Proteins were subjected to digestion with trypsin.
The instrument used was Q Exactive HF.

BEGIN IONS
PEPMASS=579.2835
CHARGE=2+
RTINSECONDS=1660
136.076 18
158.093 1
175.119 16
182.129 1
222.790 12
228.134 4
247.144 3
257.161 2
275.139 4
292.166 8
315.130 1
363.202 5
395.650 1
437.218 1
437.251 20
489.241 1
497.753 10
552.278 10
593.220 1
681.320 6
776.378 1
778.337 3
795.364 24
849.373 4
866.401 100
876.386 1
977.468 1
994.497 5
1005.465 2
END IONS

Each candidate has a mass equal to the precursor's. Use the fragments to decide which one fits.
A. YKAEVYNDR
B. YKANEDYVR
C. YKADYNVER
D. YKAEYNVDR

B - YKANEDYVR.

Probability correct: 99%
Peaks accounted for: 136.076 is Y immonium; 158.093 is y1-NH3; 175.119 is y1; 257.161 is y2-NH3; 275.139 is b2-NH3; 292.166 is b2; 315.130 is int ANE; 363.202 is b3; 437.251 is y3; 489.241 is y8-NH3 2+; 497.753 is y8 2+; 552.278 is y4; 681.320 is y5; 778.337 is y6-NH3; 795.364 is y6; 849.373 is y7-NH3; 866.401 is y7; 977.468 is y8-NH3; 994.497 is y8